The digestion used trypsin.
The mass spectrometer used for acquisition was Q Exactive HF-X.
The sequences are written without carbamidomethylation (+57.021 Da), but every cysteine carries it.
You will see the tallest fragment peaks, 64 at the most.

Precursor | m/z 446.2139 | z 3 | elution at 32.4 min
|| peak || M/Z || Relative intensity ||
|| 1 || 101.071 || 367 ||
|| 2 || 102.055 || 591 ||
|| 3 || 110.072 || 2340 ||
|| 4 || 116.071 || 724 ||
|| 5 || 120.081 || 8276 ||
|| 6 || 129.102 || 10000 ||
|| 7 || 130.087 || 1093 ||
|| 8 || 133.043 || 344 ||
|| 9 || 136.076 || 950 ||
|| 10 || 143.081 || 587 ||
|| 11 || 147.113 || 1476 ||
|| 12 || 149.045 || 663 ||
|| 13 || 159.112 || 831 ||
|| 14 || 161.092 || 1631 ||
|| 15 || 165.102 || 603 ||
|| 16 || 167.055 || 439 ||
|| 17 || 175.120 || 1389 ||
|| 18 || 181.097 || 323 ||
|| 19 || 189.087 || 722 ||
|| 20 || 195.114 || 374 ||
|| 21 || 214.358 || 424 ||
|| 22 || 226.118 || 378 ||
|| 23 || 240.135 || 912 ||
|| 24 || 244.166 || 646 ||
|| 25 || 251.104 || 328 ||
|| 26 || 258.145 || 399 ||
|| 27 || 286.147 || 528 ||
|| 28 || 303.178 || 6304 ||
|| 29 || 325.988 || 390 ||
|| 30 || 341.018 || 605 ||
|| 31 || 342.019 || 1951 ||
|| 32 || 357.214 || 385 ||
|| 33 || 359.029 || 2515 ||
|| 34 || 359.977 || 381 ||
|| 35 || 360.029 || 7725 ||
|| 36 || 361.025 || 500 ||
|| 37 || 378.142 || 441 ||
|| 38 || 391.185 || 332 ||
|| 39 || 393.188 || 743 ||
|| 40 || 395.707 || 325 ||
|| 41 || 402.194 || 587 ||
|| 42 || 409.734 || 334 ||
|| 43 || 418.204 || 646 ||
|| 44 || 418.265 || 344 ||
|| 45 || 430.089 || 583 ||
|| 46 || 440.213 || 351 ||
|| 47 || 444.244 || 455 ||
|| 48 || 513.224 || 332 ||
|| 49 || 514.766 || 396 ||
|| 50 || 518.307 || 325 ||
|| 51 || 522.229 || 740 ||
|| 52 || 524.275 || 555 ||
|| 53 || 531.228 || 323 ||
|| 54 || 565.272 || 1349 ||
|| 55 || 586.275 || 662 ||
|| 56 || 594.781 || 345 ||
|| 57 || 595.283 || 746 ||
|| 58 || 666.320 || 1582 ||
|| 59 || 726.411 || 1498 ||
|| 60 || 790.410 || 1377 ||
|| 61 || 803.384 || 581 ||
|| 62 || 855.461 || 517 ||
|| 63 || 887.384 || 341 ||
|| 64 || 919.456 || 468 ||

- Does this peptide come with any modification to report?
  Modifications to report: none.

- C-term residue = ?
  R = arginine.

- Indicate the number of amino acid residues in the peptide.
  Number of residues: 10.

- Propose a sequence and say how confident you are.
  FKEEHTFDQR
Confidence in the match: very strong

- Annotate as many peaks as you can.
  175.120,y1
303.178,y2
418.204,y3
565.272,y4
666.320,y5
803.384,y6
402.194,y6^2+
595.283,y9^2+
286.147,y2-NH3
393.188,y6-H2O^2+
522.229,y8-H2O^2+
586.275,y9-H2O^2+
440.213,prec-H2O^3+
101.071,Imm-Q
102.055,Imm-E
110.072,Imm-H
120.081,Imm-F

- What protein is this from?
  Gamma-aminobutyric acid receptor-associated protein-like 2 (DPMN_177804, A0A9D4ECW2, Dreissena polymorpha), residues 5 to 14.

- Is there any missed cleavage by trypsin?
  Yes, 1: after K2.

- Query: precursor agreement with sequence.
  Using the theoretical m/z of 446.2142, one obtains an error of -0.7 ppm.